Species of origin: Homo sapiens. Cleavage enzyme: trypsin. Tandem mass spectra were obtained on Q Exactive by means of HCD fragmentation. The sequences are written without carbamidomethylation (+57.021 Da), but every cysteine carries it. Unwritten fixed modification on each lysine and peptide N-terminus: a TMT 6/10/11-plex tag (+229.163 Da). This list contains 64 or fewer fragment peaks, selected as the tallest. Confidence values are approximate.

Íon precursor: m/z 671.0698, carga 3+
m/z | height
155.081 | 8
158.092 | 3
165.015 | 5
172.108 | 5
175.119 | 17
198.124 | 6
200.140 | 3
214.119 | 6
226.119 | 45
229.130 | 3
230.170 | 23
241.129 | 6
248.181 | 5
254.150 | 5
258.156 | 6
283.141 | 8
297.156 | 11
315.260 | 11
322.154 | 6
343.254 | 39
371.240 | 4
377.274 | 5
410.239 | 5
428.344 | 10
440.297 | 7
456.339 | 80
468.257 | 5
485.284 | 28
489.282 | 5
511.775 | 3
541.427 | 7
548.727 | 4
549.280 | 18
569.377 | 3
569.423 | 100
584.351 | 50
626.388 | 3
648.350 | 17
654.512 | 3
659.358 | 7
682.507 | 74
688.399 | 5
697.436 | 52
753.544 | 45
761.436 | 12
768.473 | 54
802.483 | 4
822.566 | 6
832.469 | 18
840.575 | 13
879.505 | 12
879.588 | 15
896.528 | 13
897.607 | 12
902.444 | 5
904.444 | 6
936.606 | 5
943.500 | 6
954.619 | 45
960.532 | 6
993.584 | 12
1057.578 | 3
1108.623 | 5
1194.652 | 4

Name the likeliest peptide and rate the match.
LIILASGGPQALVNIM(ox)R (99%)

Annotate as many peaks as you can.
internal GP	155.08
y1-NH3	158.09
y1	175.12
internal PQ-CO	198.12
internal VN	214.12
internal PQ	226.12
cleaved tag	230.17
y2-CH4SO	258.16
internal GPQ	283.14
internal PQA	297.16
a1	315.26
y2	322.15
b1	343.25
y3-CH4SO	371.24
internal PQAL	410.24
a2	428.34
b2	456.34
y4-CH4SO	485.28
a3	541.43
y4	549.28
b3	569.42
y5-CH4SO	584.35
y5	648.35
a4	654.51
b4	682.51
y6-CH4SO	697.44
b5	753.54
y6	761.44
y7-CH4SO	768.47
b6-H2O	822.57
y7	832.47
b6	840.58
b7-H2O	879.59
y8-CH4SO	896.53
b8-H2O	936.61
y8-NH3	943.50
b8	954.62
y8	960.53
y9-CH4SO	993.58
y9	1057.58
y12-CH4SO	1194.65

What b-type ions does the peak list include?
b1, b2, b3, b4, b5, b6 and b8.